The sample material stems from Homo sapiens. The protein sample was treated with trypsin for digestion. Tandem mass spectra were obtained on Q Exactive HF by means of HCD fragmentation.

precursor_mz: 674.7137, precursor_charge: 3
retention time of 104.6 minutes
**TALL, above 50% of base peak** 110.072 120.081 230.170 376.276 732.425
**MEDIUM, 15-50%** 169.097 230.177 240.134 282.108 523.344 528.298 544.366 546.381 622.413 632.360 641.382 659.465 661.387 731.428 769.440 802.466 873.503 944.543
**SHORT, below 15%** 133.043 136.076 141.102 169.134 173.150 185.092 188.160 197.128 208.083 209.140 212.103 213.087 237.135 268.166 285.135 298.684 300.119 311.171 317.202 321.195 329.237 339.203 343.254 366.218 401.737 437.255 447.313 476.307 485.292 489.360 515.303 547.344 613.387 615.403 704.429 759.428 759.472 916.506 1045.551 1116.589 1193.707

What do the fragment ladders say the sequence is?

For the precursor at m/z 674.7137 in charge state 3+, the neutral mass is 2021.119 Da.

For the y series, read from the C-terminus and start from water plus a proton (19.018):
y1 376.276: +357.258 = K(+229.16)
y2 523.344: +147.068 = F
y3 622.413: +99.069 = V
y4 759.472: +137.059 = H
MH+ exceeds the last y ion by 1262.65, corresponding to an unresolved gap

From a start of one proton (1.007), the b ions read from the N-terminal end:
b1 317.202: +316.195 = S with the terminal +229.16
b3 528.298: +211.096 = a gap that fits N + P (order open)
b4 641.382: +113.084 = L/I
b5 769.440: +128.058 = Q
b6 916.506: +147.066 = F
b7 1045.551: +129.045 = E
b8 1116.589: +71.038 = A

The complement of y 759.472 lies 147.07 from b 1116.589: F

These singly charged ions give only part of the sequence: [TMT6plex]-S<gap 211.096>LQFEAFHVFK[TMT6plex]. Read L as L or I.

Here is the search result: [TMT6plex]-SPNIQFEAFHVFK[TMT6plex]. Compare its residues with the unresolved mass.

PN weighs 211.096, for the gap of 211.096.
Its calculated mass is 2021.114 Da, and the precursor gives 2021.119.

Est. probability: 0.99
Matched peaks: 230.170 tag ion; 376.276 y1+; 110.072 imm(H); 120.081 imm(F); 523.344 y2+; 528.298 b3+; 769.440 b5+; 622.413 y3+; 641.382 b4+; 317.202 b1+; 613.387 a4+; 1045.551 b7+; 1116.589 b8+; 759.472 y4+; 916.506 b6+